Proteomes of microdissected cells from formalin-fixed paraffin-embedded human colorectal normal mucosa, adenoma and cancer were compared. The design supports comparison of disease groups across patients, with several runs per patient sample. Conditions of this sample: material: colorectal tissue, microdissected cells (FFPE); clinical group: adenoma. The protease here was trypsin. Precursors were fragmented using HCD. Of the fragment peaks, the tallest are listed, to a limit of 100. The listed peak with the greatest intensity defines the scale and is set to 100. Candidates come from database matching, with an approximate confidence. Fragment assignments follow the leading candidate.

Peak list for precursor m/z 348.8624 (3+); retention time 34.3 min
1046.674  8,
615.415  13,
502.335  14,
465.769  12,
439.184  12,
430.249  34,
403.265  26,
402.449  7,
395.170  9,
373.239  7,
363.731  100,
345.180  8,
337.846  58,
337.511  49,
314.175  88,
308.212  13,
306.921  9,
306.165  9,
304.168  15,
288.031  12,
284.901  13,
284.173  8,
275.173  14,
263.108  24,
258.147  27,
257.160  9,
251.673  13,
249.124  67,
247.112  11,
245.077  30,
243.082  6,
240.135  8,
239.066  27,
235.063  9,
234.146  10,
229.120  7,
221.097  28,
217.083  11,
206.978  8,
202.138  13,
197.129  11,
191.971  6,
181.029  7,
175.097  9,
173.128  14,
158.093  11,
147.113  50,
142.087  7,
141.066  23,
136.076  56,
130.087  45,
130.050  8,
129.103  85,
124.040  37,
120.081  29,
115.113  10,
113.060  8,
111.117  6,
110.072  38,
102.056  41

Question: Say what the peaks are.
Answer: 102.056 (immonium E), 129.103 (y1-18), 130.087 (y1-17), 147.113 (y1), 158.093 (a2), 202.138 (y3^2), 251.673 (y4^2), 257.160 (y2-18), 258.147 (y2-17), 275.173 (y2), 308.212 (y5^2), 363.731 (y6-18^2), 403.265 (y3), 430.249 (y7^2), 465.769 (y8^2), 502.335 (y4), 615.415 (y5)

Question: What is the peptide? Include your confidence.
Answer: NADELVKQK
Confidence: 99%

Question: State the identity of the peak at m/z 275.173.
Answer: Ion: y2. m/z: 275.173. Corresponds to the last 2 residues (QK), charge 1+.

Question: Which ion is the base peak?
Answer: You are looking at y6-18^2 at m/z 363.731, which corresponds to the last 6 residues (ELVKQK), charge 2+ after loss of water.

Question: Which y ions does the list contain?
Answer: y1, y2, y3, y4, y5, y7 and y8.

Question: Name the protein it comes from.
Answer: T-complex protein 1 subunit alpha (TCP1, P17987), residues 103 to 111.